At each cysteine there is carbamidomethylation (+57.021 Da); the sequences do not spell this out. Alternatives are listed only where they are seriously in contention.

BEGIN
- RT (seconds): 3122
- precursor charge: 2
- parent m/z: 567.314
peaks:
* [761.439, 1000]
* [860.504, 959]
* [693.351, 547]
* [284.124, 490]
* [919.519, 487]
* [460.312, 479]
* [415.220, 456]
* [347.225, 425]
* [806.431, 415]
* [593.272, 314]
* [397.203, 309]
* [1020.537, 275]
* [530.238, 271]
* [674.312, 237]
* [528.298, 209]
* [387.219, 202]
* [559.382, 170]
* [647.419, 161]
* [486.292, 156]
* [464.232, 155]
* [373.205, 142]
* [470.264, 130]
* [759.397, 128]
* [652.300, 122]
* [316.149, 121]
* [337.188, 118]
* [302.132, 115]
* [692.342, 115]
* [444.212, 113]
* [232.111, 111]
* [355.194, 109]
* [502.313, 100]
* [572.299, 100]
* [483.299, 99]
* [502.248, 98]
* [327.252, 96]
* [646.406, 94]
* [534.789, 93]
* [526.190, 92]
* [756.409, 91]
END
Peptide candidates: {"ICVDSVLLSK": "almost certain, 99%"}
Modifications: only the fixed ones | Elemental formula: C49H88N12O16S | Matched intensity: 47% | Measured neutral mass: 1132.613 Da
Fragment assignments:
mz,ion
347.225,y3 +LSK
460.312,y4 +L
559.382,y5 +V
646.406,y6 +S
761.439,y7 +D
860.504,y8 +V
1020.537,y9 +C
674.312,b6
284.124,VDS-H2O internal
302.132,VDS internal
415.220,DSVL internal

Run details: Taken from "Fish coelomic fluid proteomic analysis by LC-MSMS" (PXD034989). Protease for the digest: trypsin. Run on timsTOF Pro.